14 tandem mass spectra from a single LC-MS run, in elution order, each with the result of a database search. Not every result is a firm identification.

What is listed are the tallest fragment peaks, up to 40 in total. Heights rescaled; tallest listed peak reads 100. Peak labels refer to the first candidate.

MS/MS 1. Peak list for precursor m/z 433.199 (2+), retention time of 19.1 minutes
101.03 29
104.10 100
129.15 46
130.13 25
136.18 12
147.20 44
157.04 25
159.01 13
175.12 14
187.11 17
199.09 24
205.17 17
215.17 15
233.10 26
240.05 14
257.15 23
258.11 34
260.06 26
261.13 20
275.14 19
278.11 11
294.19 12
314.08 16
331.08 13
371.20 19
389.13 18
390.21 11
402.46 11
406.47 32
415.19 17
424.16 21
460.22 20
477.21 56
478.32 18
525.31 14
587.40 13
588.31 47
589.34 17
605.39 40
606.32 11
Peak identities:
y1 147.20
y2 275.14
y4 477.21
y5 605.39
b2 261.13
b3 389.13
b4 460.22
y1-H2O 129.15
y2-H2O 257.15
y5-NH3 588.31
b3-H2O 371.20
a2 233.10
precursor-H2O(2+) 424.16
imm M 104.10
y4 13C 478.32
y5-NH3 13C 589.34
y5 13C 606.32
Candidates, best first:
1. (+27.99)-TMQAMQK (80%)

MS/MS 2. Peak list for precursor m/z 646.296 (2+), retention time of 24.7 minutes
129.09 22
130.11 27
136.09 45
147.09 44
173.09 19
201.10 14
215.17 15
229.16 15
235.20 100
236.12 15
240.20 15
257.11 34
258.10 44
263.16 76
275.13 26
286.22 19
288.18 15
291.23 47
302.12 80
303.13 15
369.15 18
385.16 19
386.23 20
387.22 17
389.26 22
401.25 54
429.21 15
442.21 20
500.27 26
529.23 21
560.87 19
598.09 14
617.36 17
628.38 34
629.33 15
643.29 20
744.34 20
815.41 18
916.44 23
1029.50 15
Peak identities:
y1 147.09
y3 291.23
y4 442.21
y5 529.23
y6 643.29
y7 744.34
y8 815.41
y9 916.44
y10 1029.50
b2 263.16
y1-H2O 129.09
y1-NH3 130.11
a2 235.20
Candidates, best first:
1. YVITATNSC(+47.98)GSK (90%)

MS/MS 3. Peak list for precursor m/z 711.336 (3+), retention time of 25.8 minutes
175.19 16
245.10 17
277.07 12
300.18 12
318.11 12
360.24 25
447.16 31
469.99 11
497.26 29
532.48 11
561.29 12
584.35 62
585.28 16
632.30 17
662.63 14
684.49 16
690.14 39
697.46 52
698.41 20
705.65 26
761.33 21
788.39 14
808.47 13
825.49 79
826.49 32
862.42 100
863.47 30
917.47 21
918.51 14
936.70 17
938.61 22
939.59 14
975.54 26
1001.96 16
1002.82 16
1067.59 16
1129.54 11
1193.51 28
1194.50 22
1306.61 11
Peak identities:
y1 175.19
y3 360.24
y4 497.26
y5 584.35
y6 697.46
y7 825.49
y8 938.61
y8(2+) 469.99
y9 1067.59
y16(2+) 936.70
y17(2+) 1001.96
b5 561.29
b7 788.39
b8 917.47
b10 1193.51
b11 1306.61
y7-NH3 808.47
y5 13C 585.28
y6 13C 698.41
y7 13C 826.49
b8 13C 918.51
y8 13C 939.59
b10 13C 1194.50
Candidates, best first:
1. KMEGDLNEM(+15.99)EIQLSHANR picked at isotope +1 (90%)

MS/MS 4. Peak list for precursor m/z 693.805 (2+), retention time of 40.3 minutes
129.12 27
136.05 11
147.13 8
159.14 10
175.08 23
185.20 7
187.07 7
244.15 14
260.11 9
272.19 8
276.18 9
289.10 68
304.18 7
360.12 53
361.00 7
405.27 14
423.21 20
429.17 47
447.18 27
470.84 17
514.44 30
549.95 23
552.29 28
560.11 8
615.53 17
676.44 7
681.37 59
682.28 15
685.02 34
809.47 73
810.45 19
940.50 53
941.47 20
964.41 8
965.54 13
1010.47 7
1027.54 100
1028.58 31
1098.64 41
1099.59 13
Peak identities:
y1 175.08
y2 276.18
y3 423.21
y4 552.29
y5 681.37
y6 809.47
y7 940.50
y7(2+) 470.84
y8 1027.54
y8(2+) 514.44
y9 1098.64
y9(2+) 549.95
y10(2+) 615.53
b2 289.10
b3 360.12
b4 447.18
b8 964.41
y8-NH3 1010.47
b4-H2O 429.17
b5-H2O 560.11
y3-H2O or y6(2+) 405.27
precursor-H2O(2+) 685.02
b3 13C 361.00
y5 13C 682.28
y6 13C 810.45
y7 13C 941.47
y8 13C 1028.58
y9 13C 1099.59
Candidates, best first:
1. (+27.99)-EMASMKEEFTR (90%)

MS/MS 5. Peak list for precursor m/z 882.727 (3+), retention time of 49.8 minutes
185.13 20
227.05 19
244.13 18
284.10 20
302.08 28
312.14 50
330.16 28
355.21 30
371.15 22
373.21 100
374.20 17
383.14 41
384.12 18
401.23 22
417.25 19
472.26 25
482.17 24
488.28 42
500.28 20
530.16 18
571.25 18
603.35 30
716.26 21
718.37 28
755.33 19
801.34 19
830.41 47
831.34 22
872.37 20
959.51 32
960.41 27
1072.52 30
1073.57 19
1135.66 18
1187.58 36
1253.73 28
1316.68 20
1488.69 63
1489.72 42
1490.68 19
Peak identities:
y3 373.21
y4 488.28
y5 603.35
y6 716.26
y7 830.41
y8 959.51
y9 1072.52
y10 1187.58
y11 1316.68
y13 1488.69
b3 330.16
b4 401.23
b5 500.28
b6 571.25
b8 801.34
b9 872.37
y3-H2O 355.21
b3-H2O 312.14
b4-H2O 383.14
b5-H2O 482.17
a3 or y5(2+) 302.08
a5 or b10(2+) 472.26
y3 13C 374.20
y7 13C 831.34
y9 13C 1073.57
y13 13C 1489.72
Candidates, best first:
1. EEAAVATEAASQN(+0.98)GEDLENLDDPEK (60%)
2. EEAAVATEAASQNGEDLENLDDPEK picked at isotope +1 (35%)
Deamidation and a 13C precursor both add about 1 Da.

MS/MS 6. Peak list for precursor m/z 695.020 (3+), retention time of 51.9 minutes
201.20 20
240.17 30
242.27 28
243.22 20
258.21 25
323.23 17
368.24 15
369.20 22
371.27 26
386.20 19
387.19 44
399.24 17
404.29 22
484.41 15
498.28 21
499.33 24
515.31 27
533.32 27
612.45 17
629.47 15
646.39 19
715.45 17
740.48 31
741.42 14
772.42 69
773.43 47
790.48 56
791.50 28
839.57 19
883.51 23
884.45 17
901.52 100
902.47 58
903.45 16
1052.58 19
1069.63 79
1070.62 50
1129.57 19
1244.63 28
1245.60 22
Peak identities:
y3 404.29
y4 533.32
y5 646.39
y7 790.48
y8 901.52
y10 1129.57
y11 1244.63
b2 242.27
b4 484.41
b5 612.45
b6 740.48
b7 839.57
b9 1069.63
y2-H2O 258.21
y3-H2O 386.20
y4-H2O 515.31
y5-NH3 629.47
y6-H2O 715.45
y7-H2O 772.42
y8-H2O 883.51
b9-NH3 1052.58
b6 13C 741.42
y7 13C 791.50
y8 13C 902.47
b9 13C 1070.62
y11 13C 1245.60
Candidates, best first:
1. IKLEQQVDDLE(-18.01)GSLEQEK (55%)
2. IKLEQQVDDLEGS(-18.01)LEQEK (25%)
3. IKLEQQVDDLEGSLEQE(-18.01)K (5%)
The doubt is over which residue is modified.

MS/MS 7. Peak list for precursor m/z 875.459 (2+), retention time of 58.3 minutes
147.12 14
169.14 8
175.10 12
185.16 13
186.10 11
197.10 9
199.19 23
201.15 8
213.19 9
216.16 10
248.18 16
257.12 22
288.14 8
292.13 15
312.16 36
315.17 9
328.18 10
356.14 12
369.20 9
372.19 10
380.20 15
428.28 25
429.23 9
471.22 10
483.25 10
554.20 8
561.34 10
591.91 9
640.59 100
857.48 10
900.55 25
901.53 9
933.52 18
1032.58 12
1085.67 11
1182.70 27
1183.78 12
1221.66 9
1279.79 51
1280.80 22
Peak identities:
y1 147.12
y2 248.18
y8 900.55
y10 1085.67
y11 1182.70
y11(2+) 591.91
y12 1279.79
y12(2+) 640.59
b2 257.12
b3 356.14
b4 471.22
a3 328.18
y8 13C 901.53
y11 13C 1183.78
y12 13C 1280.80
Candidates, best first:
1. (+27.99)-MPVDPPGKPEVIDVTK (85%)

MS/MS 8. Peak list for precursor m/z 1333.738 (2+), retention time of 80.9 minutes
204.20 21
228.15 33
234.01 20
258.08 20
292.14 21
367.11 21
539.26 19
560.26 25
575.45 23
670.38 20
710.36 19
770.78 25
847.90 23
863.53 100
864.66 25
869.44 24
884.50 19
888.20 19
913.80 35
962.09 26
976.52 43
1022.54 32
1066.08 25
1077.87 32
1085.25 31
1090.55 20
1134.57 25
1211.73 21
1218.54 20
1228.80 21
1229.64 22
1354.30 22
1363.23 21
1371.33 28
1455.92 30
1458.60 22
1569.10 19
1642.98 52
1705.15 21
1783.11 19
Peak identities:
y9 863.53
y10 976.52
y12 1228.80
y14 1455.92
y15 1569.10
y17 1783.11
b2 228.15
y12-NH3 1211.73
b4-NH3 367.11
y9 13C 864.66
Candidates, best first:
1. NIVGEVGDVITIQVHDIPGPPTGPIK picked at isotope +1 (90%)

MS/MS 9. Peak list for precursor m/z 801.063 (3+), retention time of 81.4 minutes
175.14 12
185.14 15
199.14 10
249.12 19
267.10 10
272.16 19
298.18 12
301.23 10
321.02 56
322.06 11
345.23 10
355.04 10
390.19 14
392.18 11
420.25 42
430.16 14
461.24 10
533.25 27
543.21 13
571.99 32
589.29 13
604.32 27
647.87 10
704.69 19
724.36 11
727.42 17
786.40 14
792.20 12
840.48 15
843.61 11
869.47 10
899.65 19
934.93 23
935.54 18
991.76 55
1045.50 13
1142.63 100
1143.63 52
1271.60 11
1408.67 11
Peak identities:
y1 175.14
y3 390.19
y4 461.24
y5 589.29
y9 1045.50
y10 1142.63
y10(2+) 571.99
y11 1271.60
y12 1408.67
y12(2+) 704.69
y13(2+) 786.40
y15(2+) 899.65
y16(2+) 934.93
y17(2+) 991.76
b2 321.02
b3 420.25
b4 533.25
b5 604.32
b12(2+) 727.42
b13(2+) 792.20
b16(3+) 647.87
b14-H2O(2+) 840.48
a3 392.18
y10 13C 1143.63
Candidates, best first:
1. (+27.99)-YEVLALLYHEPPEDDKASQR (90%)

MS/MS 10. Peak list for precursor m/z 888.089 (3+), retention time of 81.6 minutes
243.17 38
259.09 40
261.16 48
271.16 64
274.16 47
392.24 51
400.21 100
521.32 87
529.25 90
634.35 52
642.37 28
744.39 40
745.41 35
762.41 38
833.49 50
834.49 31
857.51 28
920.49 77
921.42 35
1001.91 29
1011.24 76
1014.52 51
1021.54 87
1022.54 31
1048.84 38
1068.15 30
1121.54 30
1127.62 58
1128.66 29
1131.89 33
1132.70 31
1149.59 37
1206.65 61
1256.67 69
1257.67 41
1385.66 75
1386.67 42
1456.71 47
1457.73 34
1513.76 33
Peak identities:
y2 261.16
y3 392.24
y4 521.32
y5 634.35
y6 762.41
y7 833.49
y8 920.49
y9 1021.54
y11 1149.59
y12 1206.65
y19(2+) 1011.24
y21(2+) 1131.89
b2 271.16
b3 400.21
b4 529.25
b5 642.37
b8 1014.52
b9 1127.62
b10 1256.67
b11 1385.66
b12 1456.71
b13 1513.76
y19-H2O(2+) 1001.91
a2 or y2-H2O 243.17
y7 13C 834.49
y8 13C 921.42
y9 13C 1022.54
b9 13C 1128.66
b10 13C 1257.67
b11 13C 1386.67
b12 13C 1457.73
Candidates, best first:
1. (+27.99)-ELEEISERLEEAGGATSAQIEMNK (90%)

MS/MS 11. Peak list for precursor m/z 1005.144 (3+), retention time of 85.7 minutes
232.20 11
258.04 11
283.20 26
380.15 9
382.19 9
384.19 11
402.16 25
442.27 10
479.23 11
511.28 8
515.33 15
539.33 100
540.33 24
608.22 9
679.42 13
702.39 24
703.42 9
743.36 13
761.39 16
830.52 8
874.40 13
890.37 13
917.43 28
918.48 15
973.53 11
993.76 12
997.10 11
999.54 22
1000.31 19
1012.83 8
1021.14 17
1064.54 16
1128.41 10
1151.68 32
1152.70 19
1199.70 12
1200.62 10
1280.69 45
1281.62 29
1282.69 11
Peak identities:
y2 232.20
y4 442.27
y5 539.33
y6 702.39
y7 830.52
y8 917.43
y9 1064.54
y10 1151.68
y11 1280.69
y18(2+) 1021.14
b5 402.16
b6 515.33
b8 743.36
b9 874.40
b10 973.53
y18-NH3(2+) 1012.83
b5-H2O 384.19
y5 13C 540.33
y6 13C 703.42
y8 13C 918.48
y10 13C 1152.70
y11 13C 1281.62
Candidates, best first:
1. SGDAAIVEMVPGKPMC(+47.98)VESFSQYPPLGR (75%)

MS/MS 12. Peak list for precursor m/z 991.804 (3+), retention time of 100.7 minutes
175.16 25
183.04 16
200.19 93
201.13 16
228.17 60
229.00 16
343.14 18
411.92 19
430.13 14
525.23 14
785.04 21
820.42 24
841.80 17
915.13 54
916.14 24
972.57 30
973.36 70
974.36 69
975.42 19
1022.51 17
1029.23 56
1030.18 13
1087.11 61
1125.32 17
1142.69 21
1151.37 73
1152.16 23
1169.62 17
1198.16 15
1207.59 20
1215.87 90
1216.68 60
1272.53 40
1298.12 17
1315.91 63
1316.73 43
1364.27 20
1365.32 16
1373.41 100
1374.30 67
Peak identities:
y1 175.16
y7 820.42
y9 1022.51
y10 1169.62
y13(2+) 785.04
y14(2+) 841.80
y15(2+) 915.13
y16(2+) 972.57
y17(2+) 1029.23
y19(2+) 1151.37
y20(2+) 1215.87
y21(2+) 1272.53
y22(2+) 1315.91
y23(2+) 1373.41
b2 228.17
b3 343.14
b4 430.13
b5-H2O 525.23
a2 200.19
b23(2+) or y23-H2O(2+) 1364.27
Candidates, best first:
1. NLDSLEEDLDFLRDQFTTTEVNMAR picked at isotope +1 (50%)
2. NLDSLEEDLDFLRDQ(+0.98)FTTTEVNMAR (25%)
Deamidation and a 13C precursor both add about 1 Da.

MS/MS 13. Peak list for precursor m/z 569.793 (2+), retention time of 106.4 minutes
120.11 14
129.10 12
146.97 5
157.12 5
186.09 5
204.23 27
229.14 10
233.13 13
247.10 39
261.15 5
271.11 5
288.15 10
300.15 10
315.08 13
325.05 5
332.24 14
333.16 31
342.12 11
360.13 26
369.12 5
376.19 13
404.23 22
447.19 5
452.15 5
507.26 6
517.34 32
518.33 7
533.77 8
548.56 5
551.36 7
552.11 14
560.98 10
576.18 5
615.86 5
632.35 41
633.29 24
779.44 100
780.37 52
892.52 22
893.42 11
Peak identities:
y2 204.23
y3 333.16
y4 404.23
y5 517.34
y6 632.35
y7 779.44
y8 892.52
b2 247.10
b3 360.13
b4 507.26
y1-H2O 129.10
y2-H2O 186.09
b2-H2O 229.14
b3-H2O 342.12
a3 332.24
precursor-H2O(2+) 560.98
imm F 120.11
y5 13C 518.33
y7 13C 780.37
y8 13C 893.42
Candidates, best first:
1. (+27.99)-FALFDLAEGK (80%)

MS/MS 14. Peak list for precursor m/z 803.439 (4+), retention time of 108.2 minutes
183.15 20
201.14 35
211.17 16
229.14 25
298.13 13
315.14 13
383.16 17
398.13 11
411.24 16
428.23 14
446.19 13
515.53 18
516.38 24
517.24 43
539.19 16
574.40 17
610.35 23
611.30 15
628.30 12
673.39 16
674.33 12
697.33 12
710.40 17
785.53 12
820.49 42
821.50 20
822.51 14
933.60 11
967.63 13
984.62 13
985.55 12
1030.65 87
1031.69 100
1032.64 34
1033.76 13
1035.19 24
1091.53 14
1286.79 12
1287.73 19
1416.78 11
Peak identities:
y3 446.19
y4 574.40
y5 673.39
y6 820.49
y7 933.60
y8 1030.65
y11 1286.79
b3 315.14
b4 428.23
b6 628.30
b10 984.62
b2-NH3 211.17
b3-NH3 298.13
b6-H2O 610.35
b7-NH3 710.40
b10-NH3 967.63
b4-NH3 or y6(2+) 411.24
y6 13C 821.50
Candidates, best first:
1. LNSLTVVAGEPAELQASIEGAQPIFVQWLK picked at isotope +2 (85%)

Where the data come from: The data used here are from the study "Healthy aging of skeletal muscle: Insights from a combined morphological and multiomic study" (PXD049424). Sample organism: Homo sapiens. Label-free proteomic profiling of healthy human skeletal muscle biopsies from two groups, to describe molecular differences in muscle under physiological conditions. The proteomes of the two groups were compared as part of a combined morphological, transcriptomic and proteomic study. Recorded for this sample: material: skeletal muscle biopsy; clinical group: healthy (no neuromuscular disorder); extract: whole tissue protein lysate, tryptic digest. Enzymatic digestion was performed using trypsin. Which instrument and fragmentation? Orbitrap Fusion Lumos and HCD. Fragment tolerance: 0.5 m/z.